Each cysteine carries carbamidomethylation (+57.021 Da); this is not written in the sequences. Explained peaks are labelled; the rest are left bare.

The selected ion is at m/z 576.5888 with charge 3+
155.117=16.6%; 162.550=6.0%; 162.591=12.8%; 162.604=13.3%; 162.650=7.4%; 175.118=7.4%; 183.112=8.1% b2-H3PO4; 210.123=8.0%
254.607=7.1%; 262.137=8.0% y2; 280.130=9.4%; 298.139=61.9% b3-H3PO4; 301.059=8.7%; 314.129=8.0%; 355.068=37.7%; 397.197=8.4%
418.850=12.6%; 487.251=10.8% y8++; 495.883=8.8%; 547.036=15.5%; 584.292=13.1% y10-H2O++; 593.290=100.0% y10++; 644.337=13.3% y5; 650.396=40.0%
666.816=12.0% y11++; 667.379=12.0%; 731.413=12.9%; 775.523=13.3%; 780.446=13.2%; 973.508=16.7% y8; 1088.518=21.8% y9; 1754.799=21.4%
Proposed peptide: S(+79.97)LDFPDTVERPEDK [0.99]
Precursor error: -0.3 ppm
Matched intensity: 47%
Bonds covered: 6 of 13
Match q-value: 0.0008
Measured neutral mass: 1726.745 Da

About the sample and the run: The specimen is from Carassius carassius. The sample: material: brain; extract: phosphopeptides (TiO2 enrichment). Enzymatic digestion was performed using trypsin. Note that the instrument was Q Exactive.